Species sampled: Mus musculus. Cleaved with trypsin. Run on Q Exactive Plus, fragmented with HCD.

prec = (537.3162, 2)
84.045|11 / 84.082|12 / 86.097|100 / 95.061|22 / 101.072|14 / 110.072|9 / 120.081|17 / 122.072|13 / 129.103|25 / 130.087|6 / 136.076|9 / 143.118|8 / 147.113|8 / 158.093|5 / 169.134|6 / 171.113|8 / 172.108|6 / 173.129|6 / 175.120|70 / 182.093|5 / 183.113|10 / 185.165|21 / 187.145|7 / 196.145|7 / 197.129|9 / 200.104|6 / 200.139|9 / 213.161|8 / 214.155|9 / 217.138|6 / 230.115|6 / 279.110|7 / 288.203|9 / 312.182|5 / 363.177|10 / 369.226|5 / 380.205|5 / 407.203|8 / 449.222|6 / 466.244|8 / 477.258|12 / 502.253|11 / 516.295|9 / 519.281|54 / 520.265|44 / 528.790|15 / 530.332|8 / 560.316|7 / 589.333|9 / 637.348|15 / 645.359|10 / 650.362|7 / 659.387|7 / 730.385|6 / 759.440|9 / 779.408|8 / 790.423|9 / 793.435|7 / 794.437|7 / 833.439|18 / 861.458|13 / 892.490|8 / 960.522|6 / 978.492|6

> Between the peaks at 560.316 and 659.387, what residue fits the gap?
With a residue mass of 99.068, valine (V) matches the gap of 99.071.

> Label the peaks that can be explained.
175.120: y1 +R, 288.203: y2 +L, 560.316: y5 +SGQ, 659.387: y6 +V, 790.423: y7 +M, 171.113: b2 +VA, 158.093: y1-NH3, 143.118: a2, 84.045: Q-NH3 immonium, 86.097: L/I immonium, 101.072: Q immonium

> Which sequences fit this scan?
1. VAIMVSGQLR, probability 0.85
2. something else, probability 0.15

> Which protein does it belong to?
Cholesterol transporter ABCA5 (Abca5, Q8K448), residues 1503 to 1512.

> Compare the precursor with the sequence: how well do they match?
Error in ppm: +10.7 (calculated m/z 537.3104).